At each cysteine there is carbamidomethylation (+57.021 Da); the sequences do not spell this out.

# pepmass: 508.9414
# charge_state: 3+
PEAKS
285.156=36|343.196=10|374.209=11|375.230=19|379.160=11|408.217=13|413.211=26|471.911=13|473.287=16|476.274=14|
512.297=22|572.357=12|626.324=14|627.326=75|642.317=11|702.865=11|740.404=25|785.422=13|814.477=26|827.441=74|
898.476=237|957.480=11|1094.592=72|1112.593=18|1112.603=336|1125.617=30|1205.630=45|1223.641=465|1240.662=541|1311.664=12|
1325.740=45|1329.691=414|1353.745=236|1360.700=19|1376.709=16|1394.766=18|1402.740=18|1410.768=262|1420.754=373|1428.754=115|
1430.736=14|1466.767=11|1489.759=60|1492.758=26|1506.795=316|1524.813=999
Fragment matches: 375.230 = y_3 +TVR; 512.297 = y_4 +H; 627.326 = y_5 +D; 740.404 = y_6 +L; 827.441 = y_7 +S; 898.476 = y_8 +A; 1112.603 = y_9 +K[hydroxyisobutyryl]; 1240.662 = y_10 +Q; 1353.745 = y_11 +L; 1410.768 = y_12 +G; 285.156 = b_3 +NGL; 413.211 = b_4 +Q; 785.422 = b_7 +K[hydroxyisobutyryl]AS; 626.324 = b_11^2+; 1094.592 = y_9-H2O; 1223.641 = y_10-NH3; 1524.813 = prec; 343.196 = int QK[hydroxyisobutyryl]
Plausible peptides:
#1 NGLQK[hydroxyisobutyryl]ASLDHTVR | probable, 90%
Calculated mass: 1523.8056 Da
Mass error: -2.1 ppm
Backbone bonds with an ion: 11 of 12
Protein match: Peroxisomal bifunctional enzyme (Ehhadh, Q9DBM2)
Organism: Mus musculus
Neutral mass: 1523.802 Da
Residues whose order the peaks leave open: V12-R13

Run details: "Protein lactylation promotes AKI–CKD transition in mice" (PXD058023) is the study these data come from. Organism(s): Mus musculus. Recorded for this sample: material: kidney. Digestion protease: trypsin. For these measurements the instrument was timsTOF Pro. Where isotope peaks gave a fragment's charge, it was converted to its singly charged m/z.